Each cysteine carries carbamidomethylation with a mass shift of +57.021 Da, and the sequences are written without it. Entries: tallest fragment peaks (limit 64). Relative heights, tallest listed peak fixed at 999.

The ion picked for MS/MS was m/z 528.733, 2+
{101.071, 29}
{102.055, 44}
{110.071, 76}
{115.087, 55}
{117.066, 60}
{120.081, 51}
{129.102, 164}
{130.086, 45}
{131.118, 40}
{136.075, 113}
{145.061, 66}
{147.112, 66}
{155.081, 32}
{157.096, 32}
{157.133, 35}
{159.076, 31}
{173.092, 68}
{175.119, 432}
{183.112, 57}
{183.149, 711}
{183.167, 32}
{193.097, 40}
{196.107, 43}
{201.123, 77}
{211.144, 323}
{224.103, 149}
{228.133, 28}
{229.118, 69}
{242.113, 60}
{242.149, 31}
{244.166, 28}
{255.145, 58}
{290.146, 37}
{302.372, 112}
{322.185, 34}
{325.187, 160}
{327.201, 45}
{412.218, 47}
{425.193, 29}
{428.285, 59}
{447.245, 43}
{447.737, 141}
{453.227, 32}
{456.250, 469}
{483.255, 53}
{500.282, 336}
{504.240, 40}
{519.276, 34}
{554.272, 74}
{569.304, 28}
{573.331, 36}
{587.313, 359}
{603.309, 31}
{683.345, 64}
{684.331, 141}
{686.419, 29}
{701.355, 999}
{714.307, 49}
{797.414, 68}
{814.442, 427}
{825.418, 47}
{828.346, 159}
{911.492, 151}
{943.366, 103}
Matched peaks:
y1 +R: 175.119
y2 +F: 322.185
y3 +M: 453.227
y4 +T: 554.272
y5 +C: 714.307
y6 +N: 828.346
y7 +D: 943.366
b2 +LD: 229.118
a2: 201.123
F immonium: 120.081
Top hit: LDNCTMFR (fairly confident)
Mods: only the fixed ones
Bond coverage: 7 of 7
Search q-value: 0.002
Neutral mass: 1055.451 Da
Order not shown by the fragments: none

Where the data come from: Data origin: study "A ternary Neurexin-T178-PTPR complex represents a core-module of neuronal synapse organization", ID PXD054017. Species listed for the study: Mus musculus and Rattus norvegicus. The protein sample was treated with trypsin for digestion. For these spectra the fragmentation method was HCD.